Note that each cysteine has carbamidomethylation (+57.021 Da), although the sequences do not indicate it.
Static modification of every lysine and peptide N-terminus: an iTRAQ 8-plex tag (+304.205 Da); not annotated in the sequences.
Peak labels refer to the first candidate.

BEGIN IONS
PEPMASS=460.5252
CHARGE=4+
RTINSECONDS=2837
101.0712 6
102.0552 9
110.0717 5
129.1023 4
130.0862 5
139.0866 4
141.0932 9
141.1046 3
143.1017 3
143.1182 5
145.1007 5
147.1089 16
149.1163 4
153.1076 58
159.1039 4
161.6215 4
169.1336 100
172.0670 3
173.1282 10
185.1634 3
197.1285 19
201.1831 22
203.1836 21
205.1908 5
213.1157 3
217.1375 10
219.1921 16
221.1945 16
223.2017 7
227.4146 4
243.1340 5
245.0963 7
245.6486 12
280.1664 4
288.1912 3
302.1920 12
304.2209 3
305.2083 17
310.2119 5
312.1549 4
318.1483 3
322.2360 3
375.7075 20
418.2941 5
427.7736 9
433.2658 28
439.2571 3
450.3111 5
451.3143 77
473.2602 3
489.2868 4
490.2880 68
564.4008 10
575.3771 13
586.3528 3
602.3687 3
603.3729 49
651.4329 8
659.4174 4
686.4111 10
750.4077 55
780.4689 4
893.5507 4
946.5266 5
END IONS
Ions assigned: [(451.3143, "y1"), (564.4008, "y2"), (651.4329, "y3"), (780.4689, "y4"), (893.5507, "y5"), (433.2658, "b1"), (490.2880, "b2"), (603.3729, "b3"), (750.4077, "b4"), (946.5266, "b6"), (473.2602, "b2-NH3"), (586.3528, "b3-NH3"), (686.4111, "b4-CH4SO"), (575.3771, "a3"), (310.2119, "internal-PVL"), (318.1483, "internal-GLM[Oxidation]"), (101.0712, "immonium Q"), (102.0552, "immonium E"), (305.2083, "intact tag")]
Interpretation: QGLM[Oxidation]PVLESLK - confident, 99%
Modified residues: oxidation on M4
Formula: C68[13C]14H143N19[15N]2O23S
Intensity explained: 44%
Backbone bonds with an ion: 9 of 10
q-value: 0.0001
Neutral mass: 1838.072 Da

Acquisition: The sample analysed here came from Capra hircus. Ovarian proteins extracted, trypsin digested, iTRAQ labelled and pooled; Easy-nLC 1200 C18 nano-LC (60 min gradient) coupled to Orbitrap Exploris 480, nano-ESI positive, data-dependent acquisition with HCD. The sample: strain: Anhui white goat; material: ovary; itraq mix: prepubertal and pubertal ovaries. Digested with trypsin.